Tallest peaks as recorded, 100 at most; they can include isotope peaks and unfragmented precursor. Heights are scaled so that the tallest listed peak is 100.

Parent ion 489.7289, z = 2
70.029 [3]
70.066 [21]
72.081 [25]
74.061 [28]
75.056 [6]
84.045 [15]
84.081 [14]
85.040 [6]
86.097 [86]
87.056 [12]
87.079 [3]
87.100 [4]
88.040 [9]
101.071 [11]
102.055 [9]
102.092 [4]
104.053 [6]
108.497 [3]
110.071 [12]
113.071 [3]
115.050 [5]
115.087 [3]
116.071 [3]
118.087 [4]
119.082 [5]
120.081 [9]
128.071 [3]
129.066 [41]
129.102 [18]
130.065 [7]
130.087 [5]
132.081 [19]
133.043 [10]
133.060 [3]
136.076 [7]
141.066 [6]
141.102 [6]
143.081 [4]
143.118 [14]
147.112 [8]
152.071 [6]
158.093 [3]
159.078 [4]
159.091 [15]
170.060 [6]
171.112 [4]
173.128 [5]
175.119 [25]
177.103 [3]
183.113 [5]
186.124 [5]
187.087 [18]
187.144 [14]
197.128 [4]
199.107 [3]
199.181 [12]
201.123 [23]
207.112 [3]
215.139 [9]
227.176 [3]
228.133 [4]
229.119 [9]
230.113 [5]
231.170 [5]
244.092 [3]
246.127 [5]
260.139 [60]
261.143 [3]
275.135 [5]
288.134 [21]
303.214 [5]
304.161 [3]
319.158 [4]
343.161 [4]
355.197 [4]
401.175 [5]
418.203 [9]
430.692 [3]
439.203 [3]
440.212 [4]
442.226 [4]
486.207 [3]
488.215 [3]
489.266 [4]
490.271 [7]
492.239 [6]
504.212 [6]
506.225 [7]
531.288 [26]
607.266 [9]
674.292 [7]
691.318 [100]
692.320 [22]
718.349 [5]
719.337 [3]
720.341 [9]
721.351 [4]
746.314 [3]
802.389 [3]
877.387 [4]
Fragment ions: 74.061 a(1) | 84.045 imm(E-H2O) | 86.097 imm(L/I) | 87.056 imm(N) | 87.100 imm(L/I) M+1 | 102.055 imm(E) | 133.043 imm(C(cam)) | 158.093 y(1)-NH3 | 159.091 imm(W) | 175.119 y(1) | 260.139 a(2) | 261.143 a(2) M+1 | 288.134 b(2) | 304.161 y(2) | 401.175 y(3)-NH3 | 418.203 y(3) | 430.692 y(6)-NH3++ | 439.203 y(6)++ | 531.288 y(4) | 674.292 y(5)-NH3 | 691.318 y(5) | 692.320 y(5) M+1
Possible sequences:
- TWC[+57.0215]LNER, 99%
Modified residues: carbamidomethylation on C3 | Precursor error: +4.4 ppm | Explained intensity: 46% | Backbone bonds with an ion: 6 of 6 | Species: Pseudoramibacter alactolyticus | Order taken from the database: none

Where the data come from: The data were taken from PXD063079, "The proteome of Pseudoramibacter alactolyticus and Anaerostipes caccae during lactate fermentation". Organisms in this study: Anaerostipes caccae and Pseudoramibacter alactolyticus. Recorded for this sample: material: cells; time: mid-exponential phase. Digestion: trypsin. MS2 spectra: HCD, acquired on Q Exactive.